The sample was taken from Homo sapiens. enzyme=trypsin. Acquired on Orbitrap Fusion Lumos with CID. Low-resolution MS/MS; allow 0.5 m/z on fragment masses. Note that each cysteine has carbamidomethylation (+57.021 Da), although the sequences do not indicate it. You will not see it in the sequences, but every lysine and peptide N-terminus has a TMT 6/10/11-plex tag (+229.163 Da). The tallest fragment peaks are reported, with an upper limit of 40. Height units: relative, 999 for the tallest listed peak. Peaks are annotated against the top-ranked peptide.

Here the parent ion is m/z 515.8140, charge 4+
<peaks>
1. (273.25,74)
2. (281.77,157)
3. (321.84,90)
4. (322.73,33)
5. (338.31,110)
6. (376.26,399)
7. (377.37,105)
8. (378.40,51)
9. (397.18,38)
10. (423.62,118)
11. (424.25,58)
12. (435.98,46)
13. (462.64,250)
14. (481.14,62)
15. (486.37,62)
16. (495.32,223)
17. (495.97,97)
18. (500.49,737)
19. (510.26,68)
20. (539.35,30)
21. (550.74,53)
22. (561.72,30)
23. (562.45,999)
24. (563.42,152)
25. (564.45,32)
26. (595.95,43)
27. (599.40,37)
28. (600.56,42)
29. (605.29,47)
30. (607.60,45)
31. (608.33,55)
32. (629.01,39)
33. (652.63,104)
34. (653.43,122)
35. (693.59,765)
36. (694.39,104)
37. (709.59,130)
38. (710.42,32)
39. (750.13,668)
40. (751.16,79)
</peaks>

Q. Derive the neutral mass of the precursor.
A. 2059.227 Da, found by subtracting 1.00728 from the m/z and multiplying the difference by 4.

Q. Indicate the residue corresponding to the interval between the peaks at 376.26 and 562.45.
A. The step is 186.19; tryptophan (W) has residue mass 186.08 and matches it.

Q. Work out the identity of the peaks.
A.
376.26 y1 +K
562.45 y2 +W
281.77 y2++
338.31 y3++ +L
495.32 b5++
600.56 b7++ +PL
629.01 b8++ +G
693.59 b9++ +E
750.13 b10++ +L
377.37 y1 13C
563.42 y2 13C

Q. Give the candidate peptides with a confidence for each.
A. TATEKPLGELWK 99%